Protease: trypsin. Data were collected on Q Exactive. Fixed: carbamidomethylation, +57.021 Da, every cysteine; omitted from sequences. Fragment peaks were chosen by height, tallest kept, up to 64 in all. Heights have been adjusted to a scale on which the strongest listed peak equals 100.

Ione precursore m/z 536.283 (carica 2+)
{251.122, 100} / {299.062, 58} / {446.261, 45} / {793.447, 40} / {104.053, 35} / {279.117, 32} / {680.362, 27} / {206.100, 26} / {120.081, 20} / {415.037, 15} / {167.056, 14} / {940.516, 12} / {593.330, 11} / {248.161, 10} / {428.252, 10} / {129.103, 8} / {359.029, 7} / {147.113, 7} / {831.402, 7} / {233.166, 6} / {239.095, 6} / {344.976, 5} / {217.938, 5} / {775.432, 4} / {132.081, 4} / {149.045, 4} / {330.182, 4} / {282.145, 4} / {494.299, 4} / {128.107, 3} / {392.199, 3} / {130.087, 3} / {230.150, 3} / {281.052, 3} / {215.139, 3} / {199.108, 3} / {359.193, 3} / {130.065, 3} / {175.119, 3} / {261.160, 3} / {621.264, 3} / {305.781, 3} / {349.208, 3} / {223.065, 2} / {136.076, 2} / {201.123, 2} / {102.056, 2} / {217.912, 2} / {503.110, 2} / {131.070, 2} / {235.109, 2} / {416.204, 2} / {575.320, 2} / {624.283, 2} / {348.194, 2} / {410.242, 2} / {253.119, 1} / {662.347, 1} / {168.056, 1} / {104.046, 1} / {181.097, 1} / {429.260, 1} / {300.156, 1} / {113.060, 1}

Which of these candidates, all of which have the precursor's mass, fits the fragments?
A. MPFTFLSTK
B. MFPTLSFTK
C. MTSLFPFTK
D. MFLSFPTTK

Option D. Count the b and y ions that match: 4 for A, 5 for B, 3 for C and 10 for D.

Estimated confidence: very strong
Fragment annotation:
M immonium	104.05
F immonium	120.08
y1-H2O	129.10
y1-NH3	130.09
y1	147.11
int PT-H2O	181.10
int PT	199.11
int LS	201.12
y2-H2O	230.15
int FL-CO	233.17
int SF	235.11
y2	248.16
a2	251.12
int FL	261.16
b2	279.12
int PTT-H2O	282.15
int PTT	300.16
int FLS-H2O	330.18
int FLS	348.19
y3	349.21
b3	392.20
y4-H2O	428.25
y4	446.26
y5-H2O	575.32
y5	593.33
y6-H2O	662.35
y6	680.36
y7-H2O	775.43
y7	793.45
y8	940.52